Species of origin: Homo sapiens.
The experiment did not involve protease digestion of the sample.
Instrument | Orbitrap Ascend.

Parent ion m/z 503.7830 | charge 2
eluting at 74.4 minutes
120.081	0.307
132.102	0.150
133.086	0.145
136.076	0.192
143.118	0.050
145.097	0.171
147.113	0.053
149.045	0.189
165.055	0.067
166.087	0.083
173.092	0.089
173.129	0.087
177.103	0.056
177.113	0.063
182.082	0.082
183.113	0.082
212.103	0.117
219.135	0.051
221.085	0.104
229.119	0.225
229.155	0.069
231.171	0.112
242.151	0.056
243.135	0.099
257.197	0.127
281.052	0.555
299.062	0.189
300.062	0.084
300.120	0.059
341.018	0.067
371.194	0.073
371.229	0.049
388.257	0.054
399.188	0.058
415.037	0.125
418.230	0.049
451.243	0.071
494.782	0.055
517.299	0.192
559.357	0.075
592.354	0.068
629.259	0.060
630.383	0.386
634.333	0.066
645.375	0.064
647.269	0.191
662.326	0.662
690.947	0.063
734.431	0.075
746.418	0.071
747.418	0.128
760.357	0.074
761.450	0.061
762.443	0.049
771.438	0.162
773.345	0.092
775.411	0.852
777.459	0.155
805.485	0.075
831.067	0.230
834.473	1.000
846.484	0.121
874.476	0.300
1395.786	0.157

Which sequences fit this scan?
ATGFLEQLK 0.99

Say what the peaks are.
Imm-F 120.08 | a2 145.10 | y1 147.11 | b2 173.09 | b3-H2O 212.10 | int. LEQ 371.19 | y3-NH3 371.23 | y3 388.26 | p-H2O^2+ 494.78 | y4 517.30 | y5 630.38 | y6 777.46 | y7 834.47

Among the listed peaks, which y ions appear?
y1, y3, y4, y5, y6 and y7.

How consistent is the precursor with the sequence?
Expected m/z 503.7820; deviation +1.9 ppm.

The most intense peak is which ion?
Identity of m/z 834.473: y7 - the last 7 residues (GFLEQLK), charge 1+.